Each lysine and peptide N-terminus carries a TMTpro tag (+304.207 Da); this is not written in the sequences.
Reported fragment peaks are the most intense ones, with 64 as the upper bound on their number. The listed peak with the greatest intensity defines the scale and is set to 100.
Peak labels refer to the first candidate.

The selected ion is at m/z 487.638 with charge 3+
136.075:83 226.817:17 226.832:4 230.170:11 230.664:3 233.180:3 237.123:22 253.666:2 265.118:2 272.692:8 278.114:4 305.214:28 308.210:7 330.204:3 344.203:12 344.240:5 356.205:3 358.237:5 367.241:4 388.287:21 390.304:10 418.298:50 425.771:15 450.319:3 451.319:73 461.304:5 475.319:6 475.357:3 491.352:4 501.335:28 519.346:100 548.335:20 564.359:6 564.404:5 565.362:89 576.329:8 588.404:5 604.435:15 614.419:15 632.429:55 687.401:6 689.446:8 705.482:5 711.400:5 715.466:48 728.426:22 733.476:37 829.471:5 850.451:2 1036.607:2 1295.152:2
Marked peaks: 451.319 (y1 +K), 565.362 (y2 +N), 728.426 (y3 +Y), 829.471 (y4 +T), 418.298 (b1 +L), 519.346 (b2 +T), 632.429 (b3 +L), 733.476 (b4 +T), 548.335 (y2-NH3), 711.400 (y3-NH3), 356.205 (y3-NH3++), 501.335 (b2-H2O), 614.419 (b3-H2O), 715.466 (b4-H2O), 390.304 (a1), 491.352 (a2), 604.435 (a3), 705.482 (a4), 237.123 (int TY-CO), 265.118 (int TY), 278.114 (int YN), 136.075 (imm. Y), 305.214 (intact tag)
First choice: LTLTYNK - confident, 99%
Modifications: only the fixed ones
Molecular formula: C55[13C]14H115N11[15N]4O18
Calculated monoisotopic mass: 1459.8896 Da
Share of listed intensity explained: 80%
Backbone bonds with an ion: 6 of 6
Protein match: ATP synthase gamma chain (atpG, Q6MGM6)
Residues: 267-273
Organism: Bdellovibrio bacteriovorus
Precursor neutral mass: 1459.892 Da
Order not fixed by the main ion series: none

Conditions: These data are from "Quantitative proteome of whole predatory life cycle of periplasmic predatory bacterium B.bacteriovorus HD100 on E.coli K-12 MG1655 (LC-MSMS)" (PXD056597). The biological source of the sample is Bdellovibrio bacteriovorus HD100. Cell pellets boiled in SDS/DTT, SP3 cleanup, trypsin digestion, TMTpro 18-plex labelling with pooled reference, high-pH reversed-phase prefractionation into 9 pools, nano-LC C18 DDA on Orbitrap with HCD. Conditions of this sample: strain: HD100 and K-12 MG1655; material: cell pellet; genotype: wild type; medium: Ca/HEPES buffer. The enzyme used for digestion was trypsin. The measurements were made on Orbitrap Fusion Lumos.